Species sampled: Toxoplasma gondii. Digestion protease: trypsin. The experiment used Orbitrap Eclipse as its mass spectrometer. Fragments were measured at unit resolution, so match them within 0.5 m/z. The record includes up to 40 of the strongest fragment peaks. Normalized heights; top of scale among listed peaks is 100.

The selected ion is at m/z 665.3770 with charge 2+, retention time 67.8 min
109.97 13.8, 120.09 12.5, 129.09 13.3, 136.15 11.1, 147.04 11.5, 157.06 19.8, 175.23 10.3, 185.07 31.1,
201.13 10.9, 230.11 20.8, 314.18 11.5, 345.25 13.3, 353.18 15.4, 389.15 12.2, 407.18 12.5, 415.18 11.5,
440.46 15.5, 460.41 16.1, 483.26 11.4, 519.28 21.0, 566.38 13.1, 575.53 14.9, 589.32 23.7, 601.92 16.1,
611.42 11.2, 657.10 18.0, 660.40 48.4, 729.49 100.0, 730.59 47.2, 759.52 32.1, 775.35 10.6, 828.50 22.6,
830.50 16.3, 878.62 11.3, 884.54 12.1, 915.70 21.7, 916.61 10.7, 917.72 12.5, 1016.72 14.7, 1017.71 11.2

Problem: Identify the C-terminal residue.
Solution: K, that is, lysine.

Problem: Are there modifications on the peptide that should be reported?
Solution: No, nothing to report.

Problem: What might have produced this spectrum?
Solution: LAETSVPILQMK
Reliability: 0.99
Other contenders: none found

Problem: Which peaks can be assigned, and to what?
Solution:
mz,ion
129.09,y1-H2O
147.04,y1
157.06,a2
185.07,b2
314.18,b3
389.15,y3-NH3
415.18,b4
519.28,y4
729.49,y6
730.59,y6 iso1
828.50,y7
915.70,y8
916.61,y8 iso1
1016.72,y9
1017.71,y9 iso1

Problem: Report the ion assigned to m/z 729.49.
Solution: Ion y6 is the peak at m/z 729.49: the last 6 residues (PILQMK), charge 1+.